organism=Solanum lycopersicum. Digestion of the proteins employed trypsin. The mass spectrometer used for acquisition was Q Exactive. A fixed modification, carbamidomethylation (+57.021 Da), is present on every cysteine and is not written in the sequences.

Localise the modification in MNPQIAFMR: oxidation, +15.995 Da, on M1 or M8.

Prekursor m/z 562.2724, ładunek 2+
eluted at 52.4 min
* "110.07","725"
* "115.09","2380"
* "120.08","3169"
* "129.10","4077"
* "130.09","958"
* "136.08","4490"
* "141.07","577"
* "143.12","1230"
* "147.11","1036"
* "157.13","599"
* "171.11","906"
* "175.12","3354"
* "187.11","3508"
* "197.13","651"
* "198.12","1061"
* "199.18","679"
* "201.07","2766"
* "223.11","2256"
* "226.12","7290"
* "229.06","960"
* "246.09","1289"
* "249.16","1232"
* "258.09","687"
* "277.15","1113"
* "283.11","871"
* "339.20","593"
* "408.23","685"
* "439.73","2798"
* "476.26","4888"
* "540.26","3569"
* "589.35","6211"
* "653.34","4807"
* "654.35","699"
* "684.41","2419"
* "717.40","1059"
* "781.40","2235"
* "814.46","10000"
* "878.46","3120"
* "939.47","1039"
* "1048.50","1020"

The modified site is M8, giving MNPQIAFM[Oxidation]R. On the basis of y4+ at 540.26, y5+ at 653.34 and y7+ at 878.46, the site that fits is M8, not M1.

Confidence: secure
What each peak is:
175.12,y1+
540.26,y4+
653.34,y5+
781.40,y6+
878.46,y7+
439.73,y7++
246.09,b2+
476.26,y4-CH4SO+
589.35,y5-CH4SO+
717.40,y6-CH4SO+
814.46,y7-CH4SO+
229.06,b2-NH3+
339.20,internal PQI
120.08,F immonium